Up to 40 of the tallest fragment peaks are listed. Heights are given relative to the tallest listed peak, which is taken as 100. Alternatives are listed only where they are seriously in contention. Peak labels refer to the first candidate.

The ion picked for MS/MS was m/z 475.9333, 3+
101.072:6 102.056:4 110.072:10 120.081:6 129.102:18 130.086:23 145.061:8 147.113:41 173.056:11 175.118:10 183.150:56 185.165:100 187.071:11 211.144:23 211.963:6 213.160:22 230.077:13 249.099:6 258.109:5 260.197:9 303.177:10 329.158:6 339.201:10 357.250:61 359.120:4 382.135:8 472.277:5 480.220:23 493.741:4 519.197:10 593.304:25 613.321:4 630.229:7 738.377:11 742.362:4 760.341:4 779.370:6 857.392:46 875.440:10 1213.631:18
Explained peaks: 147.113: y1, 260.197: y2, 357.250: y3, 472.277: y4, 738.377: y6, 875.440: y7, 1213.631: y10, 213.160: b2, 129.102: y1-H2O, 130.086: y1-NH3, 493.741: y8-NH3++, 185.165: a2, 183.150: int PI-CO, 211.144: int PI, 339.201: int PIQ, 382.135: int HED, 519.197: int HHED, 613.321: int PIQHH, 742.362: int PIQHHE, 101.072: imm(Q), 102.056: imm(E), 110.072: imm(H)
Possible identities: {"IVPIQHHEDPLK": "confident"}
PTMs: none; Molecular formula: C65H104N18O18; Bond coverage: 7 of 11; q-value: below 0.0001; Neutral mass: 1424.778 Da

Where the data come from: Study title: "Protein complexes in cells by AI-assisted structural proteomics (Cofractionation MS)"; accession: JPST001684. Derived from Bacillus subtilis subsp. subtilis str. 168. Sample details: strain: 168. Cleavage enzyme: trypsin. Measurements were performed with Q Exactive as the instrument.